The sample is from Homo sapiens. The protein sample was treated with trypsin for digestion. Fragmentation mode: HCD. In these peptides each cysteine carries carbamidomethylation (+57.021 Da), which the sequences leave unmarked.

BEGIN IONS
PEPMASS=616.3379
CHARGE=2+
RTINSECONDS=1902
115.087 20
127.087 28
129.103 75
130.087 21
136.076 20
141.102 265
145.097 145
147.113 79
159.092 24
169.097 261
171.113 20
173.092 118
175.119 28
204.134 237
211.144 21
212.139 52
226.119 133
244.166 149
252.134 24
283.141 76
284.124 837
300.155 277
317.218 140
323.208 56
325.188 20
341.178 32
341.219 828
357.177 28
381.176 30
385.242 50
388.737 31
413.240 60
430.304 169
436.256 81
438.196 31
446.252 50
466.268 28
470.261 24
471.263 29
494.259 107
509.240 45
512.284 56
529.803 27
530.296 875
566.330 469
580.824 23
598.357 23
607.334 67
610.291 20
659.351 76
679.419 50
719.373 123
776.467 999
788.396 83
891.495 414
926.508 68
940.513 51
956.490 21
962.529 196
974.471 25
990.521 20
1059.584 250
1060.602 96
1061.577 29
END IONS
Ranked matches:
* ATPAN[Deamidated]PLPQPPK | 99%
Precursor mass error: +0.3 ppm | Share of listed intensity explained: 76% | From protein: Glycine receptor subunit alpha-2 (GLRA2, P23416) | Location: 391-402 | Measured neutral mass: 1230.661 Da
Peak annotations: 129.103 [y1-H2O]; 130.087 [y1-NH3]; 141.102 [internal PA-CO]; 145.097 [a2]; 147.113 [y1]; 169.097 [internal PA]; 173.092 [b2]; 211.144 [internal PL]; 226.119 [internal PQ]; 244.166 [y2]; 252.134 [b3-H2O]; 284.124 [internal PAN[Deamidated]]; 323.208 [y3-H2O]; 341.219 [y3]; 381.176 [internal PAN[Deamidated]P]; 388.737 [y7^2]; 436.256 [internal PLPQ]; 438.196 [b5-H2O]; 446.252 [y8^2]; 494.259 [internal PAN[Deamidated]PL]; 530.296 [y10^2]; 566.330 [y5]; 580.824 [y11^2]; 607.334 [parent-H2O^2]; 679.419 [y6]; 776.467 [y7]; 891.495 [y8]; 962.529 [y9]; 1059.584 [y10]